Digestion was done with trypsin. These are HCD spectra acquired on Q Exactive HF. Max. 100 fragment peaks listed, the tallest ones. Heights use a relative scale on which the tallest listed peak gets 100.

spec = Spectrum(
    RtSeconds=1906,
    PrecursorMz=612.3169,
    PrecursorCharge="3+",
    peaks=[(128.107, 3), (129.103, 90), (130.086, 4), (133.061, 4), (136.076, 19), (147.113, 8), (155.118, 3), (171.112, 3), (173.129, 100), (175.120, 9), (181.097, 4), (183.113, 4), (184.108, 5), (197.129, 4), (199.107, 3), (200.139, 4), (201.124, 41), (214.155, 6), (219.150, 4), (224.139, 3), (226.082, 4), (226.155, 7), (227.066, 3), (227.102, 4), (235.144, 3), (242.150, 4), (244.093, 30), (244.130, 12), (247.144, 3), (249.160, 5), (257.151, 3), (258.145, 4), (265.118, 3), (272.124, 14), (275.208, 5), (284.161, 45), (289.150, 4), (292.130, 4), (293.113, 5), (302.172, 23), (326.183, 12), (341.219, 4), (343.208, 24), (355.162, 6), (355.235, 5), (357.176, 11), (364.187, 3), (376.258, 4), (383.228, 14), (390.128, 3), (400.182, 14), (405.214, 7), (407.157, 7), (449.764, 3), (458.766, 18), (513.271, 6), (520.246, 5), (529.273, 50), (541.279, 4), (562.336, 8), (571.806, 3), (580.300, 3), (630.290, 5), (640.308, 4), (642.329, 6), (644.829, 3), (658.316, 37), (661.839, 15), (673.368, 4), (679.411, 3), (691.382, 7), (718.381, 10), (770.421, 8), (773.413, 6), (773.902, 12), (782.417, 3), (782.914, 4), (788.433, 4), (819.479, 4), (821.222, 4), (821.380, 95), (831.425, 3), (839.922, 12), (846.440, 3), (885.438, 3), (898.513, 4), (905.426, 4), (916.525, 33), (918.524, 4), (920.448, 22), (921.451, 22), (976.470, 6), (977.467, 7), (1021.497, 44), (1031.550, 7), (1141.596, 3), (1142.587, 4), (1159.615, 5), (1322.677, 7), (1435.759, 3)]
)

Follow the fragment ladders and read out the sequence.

A neutral mass of 1833.929 Da follows from the precursor at m/z 612.3169 with charge 3+.

y series, reading in from the C-terminus, initial value water plus a proton (19.018):
y1 147.113: +128.095 = K
y2 275.208: +128.095 = K
y3 376.258: +101.050 = T
y4 562.336: +186.078 = W
y5 691.382: +129.046 = E
y6 819.479: +128.097 = K
y7 916.525: +97.046 = P
y8 1031.550: +115.025 = D
y9 1159.615: +128.065 = Q
y10 1322.677: +163.062 = Y
y11 1435.759: +113.082 = L/I
From: last y ion; to: whole peptide (MH+); difference: 399.18 = an unassigned stretch

b ladder (N-terminus first), start = proton (1.007):
b2 272.124: +271.117 = perhaps D + R (order unknown)
b3 400.182: +128.058 = Q
b4 513.271: +113.089 = L/I

Combined: (271.117 Da)QLYQDPKEWTKK. These steps give only the mass of each gap. Each L may be isoleucine.

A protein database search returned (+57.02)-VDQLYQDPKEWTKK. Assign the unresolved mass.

271.117: (+57.02)-VD, 271.117 by calculation
The whole peptide comes to 1833.926 Da, against 1833.929 measured.

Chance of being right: 85%
Assigned peaks:
y1 147.113
y2 275.208
y3 376.258
y4 562.336
y5 691.382
y6 819.479
y7 916.525
y7^2 458.766
y8 1031.550
y9 1159.615
y9^2 580.300
y10 1322.677
y10^2 661.839
y11 1435.759
y11^2 718.381
y12^2 782.417
y13^2 839.922
b2 272.124
b3 400.182
b4 513.271
y1-NH3 130.086
y5-H2O 673.368
y7-H2O 898.513
y7-H2O^2 449.764
y9-H2O 1141.596
y9-NH3 1142.587
y9-NH3^2 571.806
y12-H2O^2 773.413
y12-NH3^2 773.902
y13-NH3^2 831.425
b5-H2O 658.316
a1 129.103
a2 244.130
internal-DQL 357.176
internal-QLY 405.214
internal-YQD 407.157
internal-PKEW 541.279
internal-PKEWT 642.329
internal-PKEWTK 770.421
imm Y 136.076
y12^2 iso1 782.914